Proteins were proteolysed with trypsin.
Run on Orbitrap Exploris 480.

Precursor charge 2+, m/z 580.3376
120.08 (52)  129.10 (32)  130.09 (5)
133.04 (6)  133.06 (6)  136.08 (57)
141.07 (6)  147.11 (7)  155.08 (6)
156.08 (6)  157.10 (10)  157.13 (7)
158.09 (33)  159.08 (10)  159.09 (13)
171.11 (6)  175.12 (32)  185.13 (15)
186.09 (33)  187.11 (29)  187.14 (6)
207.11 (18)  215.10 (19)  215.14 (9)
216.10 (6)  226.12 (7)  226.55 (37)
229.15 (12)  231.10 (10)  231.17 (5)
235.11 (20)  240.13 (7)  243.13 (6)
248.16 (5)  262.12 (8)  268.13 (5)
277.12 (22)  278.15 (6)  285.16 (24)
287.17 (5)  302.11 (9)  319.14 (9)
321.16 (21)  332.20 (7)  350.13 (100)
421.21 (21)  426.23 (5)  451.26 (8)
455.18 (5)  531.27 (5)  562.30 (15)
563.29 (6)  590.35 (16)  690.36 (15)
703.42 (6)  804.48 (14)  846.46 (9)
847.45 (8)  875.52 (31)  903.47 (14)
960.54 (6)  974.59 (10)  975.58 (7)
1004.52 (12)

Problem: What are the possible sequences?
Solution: NAVATLGTALTK (99%)

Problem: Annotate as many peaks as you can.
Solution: y1-18 129.10, y1-17 130.09, y1 147.11, a2 158.09, b2 186.09, y2 248.16, b3-17 268.13, b3 285.16, y6 590.35, y8 804.48, y9 875.52, y10 974.59

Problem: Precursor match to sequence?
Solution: The theoretical value, m/z 580.3377, yields a relative error of -0.2 ppm.

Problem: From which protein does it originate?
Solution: DNA primase (dnaG, A0ABX5QUT7), residues 261 to 272.